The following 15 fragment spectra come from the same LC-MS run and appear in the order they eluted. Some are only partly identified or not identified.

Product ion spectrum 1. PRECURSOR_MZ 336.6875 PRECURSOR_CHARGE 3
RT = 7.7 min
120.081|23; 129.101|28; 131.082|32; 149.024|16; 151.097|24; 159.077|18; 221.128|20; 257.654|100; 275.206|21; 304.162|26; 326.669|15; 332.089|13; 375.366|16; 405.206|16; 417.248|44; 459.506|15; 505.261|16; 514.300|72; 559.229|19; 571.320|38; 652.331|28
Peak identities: nothing assigned
Rank 1: unknown

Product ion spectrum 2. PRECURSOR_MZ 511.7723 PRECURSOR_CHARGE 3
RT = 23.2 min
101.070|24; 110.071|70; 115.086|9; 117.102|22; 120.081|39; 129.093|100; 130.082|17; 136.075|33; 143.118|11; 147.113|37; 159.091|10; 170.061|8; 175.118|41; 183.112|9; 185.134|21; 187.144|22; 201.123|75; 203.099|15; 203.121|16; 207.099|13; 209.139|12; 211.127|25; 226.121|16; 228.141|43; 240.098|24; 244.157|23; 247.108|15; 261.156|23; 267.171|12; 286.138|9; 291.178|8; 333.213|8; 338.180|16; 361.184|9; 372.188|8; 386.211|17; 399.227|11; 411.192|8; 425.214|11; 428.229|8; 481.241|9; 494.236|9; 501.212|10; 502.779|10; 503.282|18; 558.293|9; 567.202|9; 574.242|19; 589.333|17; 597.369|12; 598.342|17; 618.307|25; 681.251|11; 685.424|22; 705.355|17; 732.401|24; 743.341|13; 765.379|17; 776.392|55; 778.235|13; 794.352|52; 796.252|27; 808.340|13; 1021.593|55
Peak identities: nothing assigned
Rank 1: no peptide assigned

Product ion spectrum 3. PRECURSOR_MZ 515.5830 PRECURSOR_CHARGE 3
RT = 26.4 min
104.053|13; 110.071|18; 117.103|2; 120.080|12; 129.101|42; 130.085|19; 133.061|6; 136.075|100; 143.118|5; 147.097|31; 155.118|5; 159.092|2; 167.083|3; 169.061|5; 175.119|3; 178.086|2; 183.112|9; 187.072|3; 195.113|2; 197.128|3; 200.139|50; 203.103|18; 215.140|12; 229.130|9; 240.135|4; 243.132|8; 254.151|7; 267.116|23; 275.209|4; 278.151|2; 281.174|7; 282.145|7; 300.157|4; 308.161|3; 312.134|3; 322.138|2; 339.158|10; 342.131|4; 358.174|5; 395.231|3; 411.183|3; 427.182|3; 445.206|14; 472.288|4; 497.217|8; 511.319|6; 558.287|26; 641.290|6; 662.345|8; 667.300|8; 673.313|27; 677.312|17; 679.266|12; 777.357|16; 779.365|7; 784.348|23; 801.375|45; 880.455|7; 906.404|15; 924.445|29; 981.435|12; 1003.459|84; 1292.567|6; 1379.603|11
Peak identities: y2 +KK 275.21, y5 +EEE 662.35, y6 +D 777.36, y7 +E 906.40, y8 +P 1003.46, b2 +EG 187.07, b3 +L 300.16, y1-18 129.10, y1-17 130.09, b2-18 169.06, b3-18 282.15, b4-18 411.18
Rank 1: EGLELPEDEEEKK
Estimated probability: 95%
Modifications: none
Calculated mass: 1543.7253 Da
Share of listed intensity explained: 24%

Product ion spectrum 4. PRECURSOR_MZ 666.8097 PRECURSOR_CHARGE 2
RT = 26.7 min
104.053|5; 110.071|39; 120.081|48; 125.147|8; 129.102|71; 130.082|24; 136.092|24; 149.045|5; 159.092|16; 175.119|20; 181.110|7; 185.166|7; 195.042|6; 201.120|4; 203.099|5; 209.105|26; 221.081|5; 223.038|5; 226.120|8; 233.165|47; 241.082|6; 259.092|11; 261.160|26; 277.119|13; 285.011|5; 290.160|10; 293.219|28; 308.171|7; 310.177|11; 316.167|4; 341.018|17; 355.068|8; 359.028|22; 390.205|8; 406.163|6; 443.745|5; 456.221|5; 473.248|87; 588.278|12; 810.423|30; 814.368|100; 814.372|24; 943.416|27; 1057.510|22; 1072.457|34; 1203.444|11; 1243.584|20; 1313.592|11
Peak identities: y1 +R 175.12, y4 +PSN 473.25, y5 +D 588.28, y7 +PE 814.37, y8 +E 943.42, y9 +E 1072.46, b2 +LF 261.16, b3 +E 390.21, y4-17 456.22, a2 233.17, internal EE-18 241.08, internal EE 259.09, internal FE 277.12, internal FEE 406.16, imm(F) 120.08
Rank 1: LFEEPEDPSNR
Estimated probability: 85%
Modifications: none
Calculated mass: 1331.5994 Da
Share of listed intensity explained: 47%

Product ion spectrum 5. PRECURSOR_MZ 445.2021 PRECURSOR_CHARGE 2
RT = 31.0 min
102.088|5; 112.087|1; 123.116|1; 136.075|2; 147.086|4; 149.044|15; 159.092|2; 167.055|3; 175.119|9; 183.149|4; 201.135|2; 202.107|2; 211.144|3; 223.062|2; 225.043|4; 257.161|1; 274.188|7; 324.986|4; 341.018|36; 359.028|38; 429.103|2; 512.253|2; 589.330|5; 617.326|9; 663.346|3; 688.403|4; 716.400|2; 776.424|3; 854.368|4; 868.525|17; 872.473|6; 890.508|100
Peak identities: nothing assigned
Rank 1: not identified

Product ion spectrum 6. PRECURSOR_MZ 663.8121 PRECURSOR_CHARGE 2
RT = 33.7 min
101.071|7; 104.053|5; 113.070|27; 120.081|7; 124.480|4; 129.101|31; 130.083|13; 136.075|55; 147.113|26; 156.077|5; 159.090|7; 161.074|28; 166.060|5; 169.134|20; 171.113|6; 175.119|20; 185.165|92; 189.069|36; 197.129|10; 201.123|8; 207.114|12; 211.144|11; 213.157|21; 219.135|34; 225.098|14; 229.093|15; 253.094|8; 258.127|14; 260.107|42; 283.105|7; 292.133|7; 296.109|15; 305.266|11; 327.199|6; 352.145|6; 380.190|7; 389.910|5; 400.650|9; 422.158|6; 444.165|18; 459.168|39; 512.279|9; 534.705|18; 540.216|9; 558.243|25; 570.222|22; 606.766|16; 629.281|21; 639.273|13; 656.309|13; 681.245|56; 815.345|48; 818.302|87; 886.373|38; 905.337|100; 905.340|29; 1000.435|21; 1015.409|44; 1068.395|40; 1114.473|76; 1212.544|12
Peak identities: y1 +K 147.11, y2 +C(mmts) 296.11, y3 +Y 459.17, y4 +V 558.24, y5 +A 629.28, y7 +GE 815.35, y8 +A 886.37, y9 +N 1000.44, y10 +N 1114.47, b2 +LV 213.16, b3 +N 327.20, b5 +NA 512.28, y1-18 129.10, a2 185.17, imm(Y) 136.08
Rank 1: LVNNAGEAVYC(mmts)K
Estimated probability: 99%
Modifications: methylthio (MMTS) blocking on C11
Calculated mass: 1325.6108 Da
Share of listed intensity explained: 37%
Protein: Catalase (cat, A0AAD8G2F2)

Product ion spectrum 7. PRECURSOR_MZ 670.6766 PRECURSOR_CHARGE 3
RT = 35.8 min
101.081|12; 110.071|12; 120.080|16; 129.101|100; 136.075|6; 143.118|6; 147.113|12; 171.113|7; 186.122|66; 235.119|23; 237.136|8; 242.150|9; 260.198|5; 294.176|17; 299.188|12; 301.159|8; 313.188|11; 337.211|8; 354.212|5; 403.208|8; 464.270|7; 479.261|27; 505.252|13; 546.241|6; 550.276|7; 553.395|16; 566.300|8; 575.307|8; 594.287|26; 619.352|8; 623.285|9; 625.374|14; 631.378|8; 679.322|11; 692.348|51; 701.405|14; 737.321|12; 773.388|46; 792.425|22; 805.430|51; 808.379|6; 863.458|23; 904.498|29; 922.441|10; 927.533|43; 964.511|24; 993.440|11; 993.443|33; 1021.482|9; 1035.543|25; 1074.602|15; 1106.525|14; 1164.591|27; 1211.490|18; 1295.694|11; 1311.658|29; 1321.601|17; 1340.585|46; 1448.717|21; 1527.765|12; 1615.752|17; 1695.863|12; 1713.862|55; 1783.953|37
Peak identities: y1 +K 147.11, y2 +L 260.20, y6 692.35, y7 +I 805.43, y8 +V 904.50, y10 +GL 1074.60, b5 623.29, b6 +N 737.32, b9 +AQG 993.44, b10 +L 1106.53, y1-18 129.10, y3-18^2+ 186.12, y4-17^2+ 237.14, b11-18^2+ 594.29, imm(H) 110.07
Rank 1: VEHQENAQGLVISDTELK
Estimated probability: 99%
Modifications: none
Calculated mass: 2009.0065 Da
Share of listed intensity explained: 33%
Probably mixed in: IGKPAPHFEATAVVDGQFK, 3+, precursor 671.36. Ions: b2 171.11, y4 479.26, y7 792.43, y8 863.46, y9 964.51, y10 1035.54, y11 1164.59, y12 1311.66, y13 1448.72, y16 1713.86

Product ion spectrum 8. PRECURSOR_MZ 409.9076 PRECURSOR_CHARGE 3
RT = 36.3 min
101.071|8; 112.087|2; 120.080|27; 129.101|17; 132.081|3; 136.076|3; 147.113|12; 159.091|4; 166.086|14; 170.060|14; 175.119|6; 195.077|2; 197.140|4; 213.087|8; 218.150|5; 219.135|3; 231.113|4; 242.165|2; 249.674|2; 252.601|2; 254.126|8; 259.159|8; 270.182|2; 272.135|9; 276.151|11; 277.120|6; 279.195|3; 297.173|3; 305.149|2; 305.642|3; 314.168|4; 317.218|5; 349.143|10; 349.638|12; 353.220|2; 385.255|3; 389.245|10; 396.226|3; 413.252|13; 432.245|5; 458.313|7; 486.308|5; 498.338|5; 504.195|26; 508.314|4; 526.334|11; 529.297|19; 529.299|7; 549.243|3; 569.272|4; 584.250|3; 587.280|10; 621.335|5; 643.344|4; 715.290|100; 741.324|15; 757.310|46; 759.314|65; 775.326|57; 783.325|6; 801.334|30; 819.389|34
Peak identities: y1 +K 147.11, y2 +A 218.15, y3 +V 317.22, y4 +D 432.25, y5 +P 529.30, y6 +N 643.34, b4 486.31, y1-18 129.10, a4 458.31, imm(F) 120.08
Rank 1: FKIPVNPDVAK
Estimated probability: 90%
Modifications: none
Calculated mass: 1226.7023 Da
Share of listed intensity explained: 14%
Protein: Trifunctional enzyme subunit alpha, mitochondrial (Hadha, A0AAD8GCP6)

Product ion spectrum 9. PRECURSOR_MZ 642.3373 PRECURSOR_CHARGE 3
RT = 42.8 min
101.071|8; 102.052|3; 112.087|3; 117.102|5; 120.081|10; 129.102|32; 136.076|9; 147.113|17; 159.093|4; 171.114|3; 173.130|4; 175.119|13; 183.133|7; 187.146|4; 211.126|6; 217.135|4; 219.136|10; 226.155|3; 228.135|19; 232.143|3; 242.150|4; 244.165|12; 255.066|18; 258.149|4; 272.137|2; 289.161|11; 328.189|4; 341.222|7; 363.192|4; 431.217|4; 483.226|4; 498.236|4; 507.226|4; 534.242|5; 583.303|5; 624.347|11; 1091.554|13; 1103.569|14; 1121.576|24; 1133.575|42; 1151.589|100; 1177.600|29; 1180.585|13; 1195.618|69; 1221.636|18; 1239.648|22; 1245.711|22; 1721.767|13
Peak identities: nothing assigned
Rank 1: no reliable match

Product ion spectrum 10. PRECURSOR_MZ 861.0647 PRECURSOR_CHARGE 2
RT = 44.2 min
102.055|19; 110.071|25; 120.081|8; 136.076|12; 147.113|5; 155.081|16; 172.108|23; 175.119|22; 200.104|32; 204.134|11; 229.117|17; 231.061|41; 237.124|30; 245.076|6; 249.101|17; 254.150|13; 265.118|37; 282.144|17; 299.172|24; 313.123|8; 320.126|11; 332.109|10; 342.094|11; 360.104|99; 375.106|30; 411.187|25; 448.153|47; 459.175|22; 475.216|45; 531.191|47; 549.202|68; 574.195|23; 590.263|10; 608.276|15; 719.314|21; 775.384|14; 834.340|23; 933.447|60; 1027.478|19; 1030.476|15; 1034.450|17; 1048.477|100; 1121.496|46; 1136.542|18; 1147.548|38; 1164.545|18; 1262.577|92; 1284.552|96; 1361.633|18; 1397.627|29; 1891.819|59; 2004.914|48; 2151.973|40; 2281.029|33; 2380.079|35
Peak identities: nothing assigned
Rank 1: unassigned

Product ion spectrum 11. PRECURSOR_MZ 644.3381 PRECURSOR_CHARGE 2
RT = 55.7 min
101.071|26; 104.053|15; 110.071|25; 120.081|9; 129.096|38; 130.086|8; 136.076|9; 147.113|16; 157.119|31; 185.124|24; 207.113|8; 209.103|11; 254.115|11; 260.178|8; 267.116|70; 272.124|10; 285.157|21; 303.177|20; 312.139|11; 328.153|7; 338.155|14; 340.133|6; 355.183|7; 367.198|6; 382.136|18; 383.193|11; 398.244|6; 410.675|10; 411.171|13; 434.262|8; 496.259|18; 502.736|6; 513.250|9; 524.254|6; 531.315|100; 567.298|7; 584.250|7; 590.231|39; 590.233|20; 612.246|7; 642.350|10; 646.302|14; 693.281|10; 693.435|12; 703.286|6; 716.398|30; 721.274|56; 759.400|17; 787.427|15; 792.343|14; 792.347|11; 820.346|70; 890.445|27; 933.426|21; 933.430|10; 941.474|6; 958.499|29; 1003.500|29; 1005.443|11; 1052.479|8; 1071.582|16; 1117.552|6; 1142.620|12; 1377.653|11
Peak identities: y2 +QR 303.18, y6 759.40, y7 +M 890.45, b3 +GVQ 285.16, b4 +L 398.24, imm(Q) 101.07, imm(M) 104.05
Rank 1: GVQLMILDDQR
Estimated probability: 40%

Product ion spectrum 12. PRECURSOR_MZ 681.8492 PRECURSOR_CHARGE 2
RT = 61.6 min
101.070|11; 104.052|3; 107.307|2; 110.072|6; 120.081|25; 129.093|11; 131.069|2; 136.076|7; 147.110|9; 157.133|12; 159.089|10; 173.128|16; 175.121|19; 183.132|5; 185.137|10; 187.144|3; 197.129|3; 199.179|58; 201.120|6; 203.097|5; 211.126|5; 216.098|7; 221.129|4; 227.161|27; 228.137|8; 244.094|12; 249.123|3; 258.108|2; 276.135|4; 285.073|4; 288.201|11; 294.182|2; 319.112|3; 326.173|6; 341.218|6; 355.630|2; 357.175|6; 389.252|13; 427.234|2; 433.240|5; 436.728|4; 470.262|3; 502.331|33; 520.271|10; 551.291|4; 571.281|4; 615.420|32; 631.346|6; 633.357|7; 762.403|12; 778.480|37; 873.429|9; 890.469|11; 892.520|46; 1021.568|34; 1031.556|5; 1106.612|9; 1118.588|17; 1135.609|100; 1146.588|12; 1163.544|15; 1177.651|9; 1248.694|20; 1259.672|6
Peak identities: y1 +K 147.11, y4 +SQA 433.24, y5 +S 520.27, y6 +I 633.36, y7 +E 762.40, y8 +Q 890.47, b3 +(pyro)-QIT 326.17, y2-17 201.12, y8-17 873.43, y8-18^2+ 436.73, a2 197.13, imm(Q) 101.07, imm(F) 120.08
Rank 1: (pyro)-QITFQEISSQAK
Estimated probability: 85%
Modifications: cyclisation to pyroglutamate on the N-terminus
Calculated mass: 1361.6827 Da
Share of listed intensity explained: 15%
Protein: 26S proteasome non-ATPase regulatory subunit 13 (PSMD13, A0AAD8CIU3)
Probably mixed in: ILNENYILTLR, 2+, precursor 681.39. Ions: y1 175.12, y2 288.20, b3 341.22, y3 389.25, b4 470.26, y5 615.42, y6 778.48, y7 892.52, y8 1021.57, y9 1135.61, y10 1248.69

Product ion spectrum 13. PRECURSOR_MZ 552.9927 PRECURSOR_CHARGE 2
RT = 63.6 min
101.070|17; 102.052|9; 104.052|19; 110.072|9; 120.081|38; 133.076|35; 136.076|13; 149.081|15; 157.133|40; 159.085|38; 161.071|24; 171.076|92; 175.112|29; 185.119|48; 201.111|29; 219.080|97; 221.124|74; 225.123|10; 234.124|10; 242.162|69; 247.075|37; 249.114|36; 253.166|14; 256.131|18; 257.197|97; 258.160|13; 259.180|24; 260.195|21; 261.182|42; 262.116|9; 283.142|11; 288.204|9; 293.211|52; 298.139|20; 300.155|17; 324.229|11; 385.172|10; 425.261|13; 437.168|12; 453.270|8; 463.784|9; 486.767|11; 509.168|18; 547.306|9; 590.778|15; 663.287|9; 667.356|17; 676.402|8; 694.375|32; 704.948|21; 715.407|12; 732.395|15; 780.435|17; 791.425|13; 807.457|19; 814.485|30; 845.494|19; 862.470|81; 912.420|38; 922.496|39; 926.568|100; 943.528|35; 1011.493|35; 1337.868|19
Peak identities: nothing assigned
Rank 1: unknown

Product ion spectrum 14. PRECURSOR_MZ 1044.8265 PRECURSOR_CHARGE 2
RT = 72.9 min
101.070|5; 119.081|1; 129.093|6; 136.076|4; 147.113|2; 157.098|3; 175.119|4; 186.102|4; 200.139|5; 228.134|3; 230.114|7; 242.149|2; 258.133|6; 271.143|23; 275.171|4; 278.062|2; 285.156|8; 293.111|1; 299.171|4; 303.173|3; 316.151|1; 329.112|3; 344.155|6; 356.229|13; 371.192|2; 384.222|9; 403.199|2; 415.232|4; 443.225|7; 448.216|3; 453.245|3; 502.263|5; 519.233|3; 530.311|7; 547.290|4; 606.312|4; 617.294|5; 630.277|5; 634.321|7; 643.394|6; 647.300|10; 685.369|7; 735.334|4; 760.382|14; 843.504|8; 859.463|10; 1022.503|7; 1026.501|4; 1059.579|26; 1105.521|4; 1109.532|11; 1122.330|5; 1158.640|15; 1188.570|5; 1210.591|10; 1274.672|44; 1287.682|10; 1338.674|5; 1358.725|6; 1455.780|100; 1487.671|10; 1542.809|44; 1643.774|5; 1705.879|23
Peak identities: nothing assigned
Rank 1: not identified
A peptide near this m/z would explain some peaks: VGNIYSPAEVSETVINIQR, 2+, precursor 1045.04. Ions: b2 157.10, y1 175.12, b4 384.22, b5 547.29, b6 634.32, y7 843.50, y9 1059.58, y10 1158.64, y11 1287.68, y12 1358.73, y13 1455.78, y14 1542.81, y15 1705.88

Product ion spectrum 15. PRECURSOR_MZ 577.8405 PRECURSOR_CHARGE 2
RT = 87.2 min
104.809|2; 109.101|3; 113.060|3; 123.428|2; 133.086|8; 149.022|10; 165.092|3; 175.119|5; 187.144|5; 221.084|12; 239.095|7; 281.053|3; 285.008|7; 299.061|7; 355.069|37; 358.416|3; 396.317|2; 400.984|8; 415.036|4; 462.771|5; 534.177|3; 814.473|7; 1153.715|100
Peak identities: nothing assigned
Rank 1: no peptide assigned

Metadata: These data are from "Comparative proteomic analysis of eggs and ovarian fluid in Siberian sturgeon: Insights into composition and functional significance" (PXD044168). Origin (species): Acipenser baerii. Comparative proteomic study of eggs and ovarian fluid collected from the same five hormonally stimulated Siberian sturgeon females in the spawning season. The aim was to characterise the protein composition of both materials and identify differentially abundant proteins and their functions. Digestion protease: trypsin. Mass spectrometer: Orbitrap Exploris 480.